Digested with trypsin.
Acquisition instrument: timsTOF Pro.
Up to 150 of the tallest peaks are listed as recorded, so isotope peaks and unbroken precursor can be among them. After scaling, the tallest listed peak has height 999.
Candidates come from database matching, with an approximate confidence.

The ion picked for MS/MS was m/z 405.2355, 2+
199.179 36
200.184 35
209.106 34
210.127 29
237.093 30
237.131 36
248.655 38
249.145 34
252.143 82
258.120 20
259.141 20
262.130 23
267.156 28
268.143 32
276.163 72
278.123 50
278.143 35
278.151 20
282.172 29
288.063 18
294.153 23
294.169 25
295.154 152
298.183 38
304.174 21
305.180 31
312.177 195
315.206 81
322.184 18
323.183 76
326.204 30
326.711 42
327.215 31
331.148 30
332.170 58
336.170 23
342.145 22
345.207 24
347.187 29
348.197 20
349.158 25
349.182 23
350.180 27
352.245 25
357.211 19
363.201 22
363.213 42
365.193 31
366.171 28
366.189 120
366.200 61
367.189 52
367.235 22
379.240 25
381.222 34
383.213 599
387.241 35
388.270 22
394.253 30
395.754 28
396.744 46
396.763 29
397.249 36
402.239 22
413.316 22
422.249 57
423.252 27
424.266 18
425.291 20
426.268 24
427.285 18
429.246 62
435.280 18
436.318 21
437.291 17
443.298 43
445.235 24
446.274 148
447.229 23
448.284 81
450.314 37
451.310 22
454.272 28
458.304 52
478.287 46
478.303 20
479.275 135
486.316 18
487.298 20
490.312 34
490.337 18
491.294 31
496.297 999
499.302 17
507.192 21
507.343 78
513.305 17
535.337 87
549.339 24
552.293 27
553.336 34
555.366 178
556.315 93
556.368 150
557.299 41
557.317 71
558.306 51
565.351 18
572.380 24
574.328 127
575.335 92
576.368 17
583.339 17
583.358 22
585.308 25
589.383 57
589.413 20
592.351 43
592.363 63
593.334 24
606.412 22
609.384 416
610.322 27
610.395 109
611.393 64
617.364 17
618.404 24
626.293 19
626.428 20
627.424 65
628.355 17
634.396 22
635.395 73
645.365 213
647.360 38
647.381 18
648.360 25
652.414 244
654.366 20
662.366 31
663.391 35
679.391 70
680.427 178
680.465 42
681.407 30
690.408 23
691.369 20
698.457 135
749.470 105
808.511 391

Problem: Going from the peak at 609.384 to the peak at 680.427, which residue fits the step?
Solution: The interval measures 71.043 and matches alanine (A), residue mass 71.037.

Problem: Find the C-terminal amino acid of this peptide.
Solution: That is arginine (R).

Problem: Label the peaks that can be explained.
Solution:
248.66 y4^2
294.17 y2-H2O
295.15 y2-NH3
312.18 y2
366.19 y3-NH3
367.19 y3-NH3 isotope
383.21 y3
478.29 y4-H2O
479.28 y4-NH3
496.30 y4
592.35 y5-NH3
609.38 y5
663.39 y6-NH3
680.43 y6

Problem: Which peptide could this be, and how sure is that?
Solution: EAILAHR
Est. probability: 0.99
Also possible: none in contention

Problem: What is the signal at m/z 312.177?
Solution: m/z 312.177 = y2; the last 2 residues (HR), charge 1+.

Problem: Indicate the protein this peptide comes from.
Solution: Penicillin-binding protein 1A (pbpY, A0A0H3C958), residues 152 to 158.

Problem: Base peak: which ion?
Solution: The peak at m/z 496.297 comes from y4, that is, the last 4 residues (LAHR), charge 1+.